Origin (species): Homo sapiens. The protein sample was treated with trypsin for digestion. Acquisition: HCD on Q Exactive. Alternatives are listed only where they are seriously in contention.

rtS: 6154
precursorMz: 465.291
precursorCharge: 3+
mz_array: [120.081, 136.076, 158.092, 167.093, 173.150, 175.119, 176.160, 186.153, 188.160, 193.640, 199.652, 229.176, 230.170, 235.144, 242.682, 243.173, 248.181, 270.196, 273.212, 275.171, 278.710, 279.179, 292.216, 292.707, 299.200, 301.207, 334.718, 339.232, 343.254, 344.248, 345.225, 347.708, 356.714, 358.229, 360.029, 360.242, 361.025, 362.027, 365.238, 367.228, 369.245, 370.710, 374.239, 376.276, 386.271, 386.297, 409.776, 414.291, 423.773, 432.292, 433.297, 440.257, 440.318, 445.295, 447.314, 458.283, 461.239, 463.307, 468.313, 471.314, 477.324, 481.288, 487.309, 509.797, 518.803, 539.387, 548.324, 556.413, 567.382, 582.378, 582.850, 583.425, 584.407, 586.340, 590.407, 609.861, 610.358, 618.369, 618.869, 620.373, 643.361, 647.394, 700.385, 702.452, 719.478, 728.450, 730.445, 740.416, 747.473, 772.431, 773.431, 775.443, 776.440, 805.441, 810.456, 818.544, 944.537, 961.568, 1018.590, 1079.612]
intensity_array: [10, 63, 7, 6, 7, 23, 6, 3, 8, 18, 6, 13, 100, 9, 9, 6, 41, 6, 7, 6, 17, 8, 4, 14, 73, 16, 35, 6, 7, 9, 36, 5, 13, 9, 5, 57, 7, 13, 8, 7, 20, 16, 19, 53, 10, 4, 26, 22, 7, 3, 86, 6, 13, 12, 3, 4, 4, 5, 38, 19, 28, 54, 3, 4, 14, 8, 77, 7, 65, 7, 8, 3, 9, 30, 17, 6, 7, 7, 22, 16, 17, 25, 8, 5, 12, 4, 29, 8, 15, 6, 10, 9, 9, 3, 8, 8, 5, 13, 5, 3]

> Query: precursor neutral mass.
The expression (m/z − 1.00728) × 3 evaluates to 1392.851 Da.

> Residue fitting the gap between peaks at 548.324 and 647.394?
Delta = 99.070; match: valine (V) (residue mass 99.068).

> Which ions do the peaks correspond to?
136.076: imm. Y
193.640: b1^2
230.170: intact tag
243.173: b2^2
292.707: b3^2
365.238: b4-H2O^2
374.239: b4^2
376.276: y1
386.271: b1
423.773: b5^2
433.297: y2
468.313: b2-NH3
481.288: b6^2
509.797: b7^2
548.324: y3
556.413: a3
567.382: b3-NH3
584.407: b3
647.394: y4
719.478: a4
730.445: b4-NH3
747.473: b4
810.456: y5
944.537: b6-NH3
961.568: b6
1018.590: b7

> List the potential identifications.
{"(+229.16)-RVVYVDGK(+229.16)": "near certain, 99%"}

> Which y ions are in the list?
y1, y2, y3, y4 and y5.